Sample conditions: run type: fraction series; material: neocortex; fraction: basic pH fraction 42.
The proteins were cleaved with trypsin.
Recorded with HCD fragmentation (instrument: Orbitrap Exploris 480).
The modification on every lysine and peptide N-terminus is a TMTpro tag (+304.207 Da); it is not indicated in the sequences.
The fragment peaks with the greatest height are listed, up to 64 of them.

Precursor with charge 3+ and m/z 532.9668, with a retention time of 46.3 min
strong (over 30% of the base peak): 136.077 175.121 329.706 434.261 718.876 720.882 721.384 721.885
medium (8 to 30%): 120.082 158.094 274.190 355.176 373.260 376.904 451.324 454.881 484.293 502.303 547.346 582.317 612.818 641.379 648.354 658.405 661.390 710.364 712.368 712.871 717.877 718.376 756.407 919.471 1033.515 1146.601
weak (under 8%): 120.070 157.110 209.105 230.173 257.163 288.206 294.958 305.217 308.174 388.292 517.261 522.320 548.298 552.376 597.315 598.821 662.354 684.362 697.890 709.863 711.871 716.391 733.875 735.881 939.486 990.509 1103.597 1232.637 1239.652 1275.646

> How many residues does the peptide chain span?
Number of residues: 10.

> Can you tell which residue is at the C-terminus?
Arginine, written R.

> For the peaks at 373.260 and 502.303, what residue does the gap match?
The peaks are 129.043 apart, matching glutamate (E) with residue mass 129.043.

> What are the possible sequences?
ELNYDREVVR
How sure: 99%

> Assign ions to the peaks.
175.121  y1
136.077  imm(Y)
329.706  y5²⁺
434.261  b1
582.317  y9²⁺
1146.601  y9-NH3
1033.515  y8-NH3
502.303  y4
641.379  y5-NH3
547.346  b2
756.407  y6-NH3
661.390  b3
158.094  y1-NH3
919.471  y7-NH3
373.260  y3
612.818  b7²⁺
658.405  y5
274.190  y2
484.293  y4-H2O
305.217  tag ion
257.163  y2-NH3
662.354  b8²⁺
548.298  b6²⁺
157.110  y1-H2O
939.486  b5
517.261  y8-NH3²⁺

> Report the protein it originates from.
POU domain, class 6, transcription factor 1 (Pou6f1, Q07916), residues 545 to 554.